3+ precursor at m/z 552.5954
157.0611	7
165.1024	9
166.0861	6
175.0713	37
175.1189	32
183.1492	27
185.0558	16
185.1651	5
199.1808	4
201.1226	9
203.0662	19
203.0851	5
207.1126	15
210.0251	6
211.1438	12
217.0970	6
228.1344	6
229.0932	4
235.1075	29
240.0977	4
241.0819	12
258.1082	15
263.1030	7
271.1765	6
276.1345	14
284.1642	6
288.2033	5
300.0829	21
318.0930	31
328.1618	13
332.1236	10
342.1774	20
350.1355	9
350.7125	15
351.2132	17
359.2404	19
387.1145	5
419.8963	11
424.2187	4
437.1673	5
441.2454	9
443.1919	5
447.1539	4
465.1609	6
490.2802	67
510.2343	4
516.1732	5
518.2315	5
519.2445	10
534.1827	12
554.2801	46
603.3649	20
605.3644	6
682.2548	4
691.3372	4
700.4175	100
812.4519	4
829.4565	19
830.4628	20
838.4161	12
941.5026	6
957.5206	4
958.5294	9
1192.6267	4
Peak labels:
y6+	700.4175
y4+	490.2802
a2+	175.0713
y1+	175.1189
b3+	318.0930
int(FS)	235.1075
int(PI-CO)	183.1492
b3-H2O+	300.0829
y5+	603.3649
y3+	359.2404
y7+	829.4565
b2+	203.0662
b2-H2O+	185.0558
int(FS-CO)	207.1126
int(QE)	258.1082
y6++	350.7125
int(FQ)	276.1345
int(PI)	211.1438
b5-H2O+	534.1827
int(SDF-H2O)	332.1236
int(SDF)	350.1355
int(DF)	263.1030
b4+	465.1609
y2-NH3+	271.1765
int(FS-H2O)	217.0970
a4+	437.1673
y2+	288.2033
int(MA)	203.0851
b4-H2O+	447.1539
y8+	957.5206
int(FSFQ)	510.2343
int(QE-H2O)	240.0977
Best hit: DSDFSFQEPIMALR
Reliability: 0.99
Elemental formula: C73H110N18O24S | Theoretical neutral mass: 1654.7661 Da | Precursor mass error: -1.0 ppm | Explained intensity: 67% | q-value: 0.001 | From protein: Serine-protein kinase ATM (ATM, Q13315) | Protein's organism: Homo sapiens

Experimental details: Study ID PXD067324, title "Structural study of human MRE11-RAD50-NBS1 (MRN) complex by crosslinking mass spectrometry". The sample derives from Homo sapiens. Conditions of this sample: material: purified recombinant MRN complex with ATM and DNA; strain: Expi293F (expression host); treatment: BS3 crosslinking with 80 bp dsDNA, ATP and ATM; extract: in-gel trypsin digest. Protein digestion was performed with trypsin. Run on Orbitrap Exploris 480. The software merged each recognised isotope cluster into one peak at charge 1.